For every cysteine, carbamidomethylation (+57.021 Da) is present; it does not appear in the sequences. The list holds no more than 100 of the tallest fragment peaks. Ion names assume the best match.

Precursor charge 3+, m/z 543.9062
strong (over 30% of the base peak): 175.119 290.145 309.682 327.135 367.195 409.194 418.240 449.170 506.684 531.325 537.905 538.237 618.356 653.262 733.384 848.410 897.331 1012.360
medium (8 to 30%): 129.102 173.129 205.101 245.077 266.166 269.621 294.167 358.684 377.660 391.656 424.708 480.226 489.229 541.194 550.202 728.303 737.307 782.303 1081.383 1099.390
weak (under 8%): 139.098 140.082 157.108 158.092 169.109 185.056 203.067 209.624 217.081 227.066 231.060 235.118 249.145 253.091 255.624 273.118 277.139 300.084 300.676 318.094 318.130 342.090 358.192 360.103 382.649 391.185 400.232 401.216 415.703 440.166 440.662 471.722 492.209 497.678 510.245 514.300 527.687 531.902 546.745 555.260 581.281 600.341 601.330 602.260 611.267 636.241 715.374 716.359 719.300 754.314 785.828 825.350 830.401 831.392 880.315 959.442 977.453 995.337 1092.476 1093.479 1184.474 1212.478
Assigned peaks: y1-H2O 157.108; y1-NH3 158.092; y1 175.119; int. DS-H2O 185.056; int. DS 203.067; b3++ 205.101; y3++ 209.624; int. DE-CO 217.081; int. DE-H2O 227.066; int. DD 231.060; int. DE 245.077; int. HD 253.091; y4++ 266.166; b4++ 269.621; y2-NH3 273.118; b2-NH3 277.139; y2 290.145; b2 294.167; int. DDS-H2O 300.084; y5-H2O++ 300.676; y5++ 309.682; int. DDS 318.094; b5-H2O++ 318.130; b5++ 327.135; int. DED-H2O 342.090; y6-H2O++ 358.192; y6-NH3++ 358.684; int. DED 360.103; y6++ 367.195; b6-H2O++ 382.649; b3-H2O 391.185; b6++ 391.656; y3-H2O 400.232; y3-NH3 401.216; b3 409.194; y7-H2O++ 415.703; y3 418.240; y7++ 424.708; b7-H2O++ 440.166; b7++ 449.170; y8-H2O++ 480.226; y8++ 489.229; b8-H2O++ 497.678; b8++ 506.684; a4 510.245; y4-NH3 514.300; y4 531.325; prec-H2O+++ 537.905; b4 538.237; b9-H2O++ 541.194; y9++ 546.745; b9++ 550.202; y5-H2O 600.341; y5-NH3 601.330; y10-H2O++ 602.260; y10++ 611.267; y5 618.356; b5-NH3 636.241; b5 653.262; y6-H2O 715.374; y6-NH3 716.359; b12-H2O++ 719.300; b12++ 728.303; y6 733.384; y12++ 737.307; a6 754.314; b6 782.303; y7-H2O 830.401; y7 848.410; b7 897.331; y8-H2O 959.442; y8 977.453; b8-NH3 995.337; b8 1012.360; b9-H2O 1081.383; y9 1092.476; y9 isotope 1093.479; b9 1099.390; a10 1184.474; b10 1212.478
Best hit: RHDEDEDDSLKDR 90%
Modifications: none | Theoretical neutral mass: 1628.7027 Da | Matched intensity: 93% | Species: Homo sapiens | Order not shown by the fragments: none

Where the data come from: Material from Homo sapiens was analysed. Sample conditions: material: peripheral blood mononuclear cell nuclear extract; treatment: none (nuclear proteome); extract: nuclear extract, FASP digest; method: label-free, SAX fractionation; fraction: SAX pH 4. Peptides were generated by digestion with trypsin. Fragmentation mode: HCD.